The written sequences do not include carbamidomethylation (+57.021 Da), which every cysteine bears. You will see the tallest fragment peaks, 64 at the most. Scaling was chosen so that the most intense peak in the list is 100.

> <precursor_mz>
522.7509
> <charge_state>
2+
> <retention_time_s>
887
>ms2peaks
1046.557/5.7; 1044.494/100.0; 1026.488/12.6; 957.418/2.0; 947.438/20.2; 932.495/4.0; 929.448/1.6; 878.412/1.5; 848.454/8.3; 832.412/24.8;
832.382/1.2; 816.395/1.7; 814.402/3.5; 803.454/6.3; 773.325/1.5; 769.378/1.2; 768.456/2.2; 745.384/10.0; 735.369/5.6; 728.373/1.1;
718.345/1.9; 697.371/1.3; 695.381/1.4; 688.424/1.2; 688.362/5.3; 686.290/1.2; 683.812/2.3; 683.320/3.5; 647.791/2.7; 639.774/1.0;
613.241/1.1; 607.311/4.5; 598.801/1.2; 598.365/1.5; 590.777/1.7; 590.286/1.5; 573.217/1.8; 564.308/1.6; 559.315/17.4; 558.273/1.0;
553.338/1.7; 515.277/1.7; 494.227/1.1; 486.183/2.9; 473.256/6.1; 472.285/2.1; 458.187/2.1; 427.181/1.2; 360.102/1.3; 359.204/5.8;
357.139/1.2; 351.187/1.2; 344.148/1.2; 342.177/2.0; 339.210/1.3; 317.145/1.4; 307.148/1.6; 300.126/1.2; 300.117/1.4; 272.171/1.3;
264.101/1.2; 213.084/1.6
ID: PDSSHSISSK (90%)
Formula: C42H69N13O18
Calculated monoisotopic mass: 1043.4884 Da
Share of listed intensity explained: 52%
Species: Saccharomyces cerevisiae
Order not shown by the fragments: S4-K10
Peak labels: 1044.494: p, 832.412: y8, 947.438: y9, 745.384: y7, 814.402: y8-H2O, 213.084: b2, 300.117: b3

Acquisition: Species sampled: Saccharomyces cerevisiae. Recorded for this sample: strain: BY4741; material: isolated vacuoles; genotype: vps35 deletion; time: stationary phase. The digestion used trypsin. The instrument used was timsTOF Pro.